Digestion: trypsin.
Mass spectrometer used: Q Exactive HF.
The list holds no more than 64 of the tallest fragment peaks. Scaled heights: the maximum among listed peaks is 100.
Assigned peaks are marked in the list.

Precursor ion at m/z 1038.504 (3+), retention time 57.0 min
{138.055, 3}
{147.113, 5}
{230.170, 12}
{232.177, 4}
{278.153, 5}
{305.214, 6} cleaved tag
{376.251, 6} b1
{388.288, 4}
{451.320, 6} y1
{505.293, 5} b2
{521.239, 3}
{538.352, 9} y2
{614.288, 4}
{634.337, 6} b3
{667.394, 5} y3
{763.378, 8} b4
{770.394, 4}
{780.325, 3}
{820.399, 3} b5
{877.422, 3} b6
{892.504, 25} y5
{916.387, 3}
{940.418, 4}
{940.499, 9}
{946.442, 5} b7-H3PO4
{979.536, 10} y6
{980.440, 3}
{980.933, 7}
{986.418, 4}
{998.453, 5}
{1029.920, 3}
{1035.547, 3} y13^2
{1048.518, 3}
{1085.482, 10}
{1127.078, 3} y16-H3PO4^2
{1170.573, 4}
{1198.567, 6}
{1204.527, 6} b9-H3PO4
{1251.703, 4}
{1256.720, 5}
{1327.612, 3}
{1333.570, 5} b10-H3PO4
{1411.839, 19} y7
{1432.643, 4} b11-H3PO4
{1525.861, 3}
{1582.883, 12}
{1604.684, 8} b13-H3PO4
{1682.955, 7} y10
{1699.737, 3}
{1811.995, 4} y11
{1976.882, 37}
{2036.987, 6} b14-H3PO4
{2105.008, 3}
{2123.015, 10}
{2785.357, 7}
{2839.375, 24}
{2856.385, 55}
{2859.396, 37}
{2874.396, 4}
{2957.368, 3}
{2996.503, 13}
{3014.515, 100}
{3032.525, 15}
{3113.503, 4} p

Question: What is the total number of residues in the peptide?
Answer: 20 amino acid residues.

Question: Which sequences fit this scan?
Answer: [TMTpro]-AEEEGGS[Phospho]EEEVGDK[TMTpro]SPQESK[TMTpro] [secure, 99%]

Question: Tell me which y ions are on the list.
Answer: y1, y2, y3, y5, y6, y7, y10, y11 and y13.

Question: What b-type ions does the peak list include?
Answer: b1, b2, b3, b4, b5 and b6.

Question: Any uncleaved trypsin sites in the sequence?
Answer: Number missed: 1, directly after K14.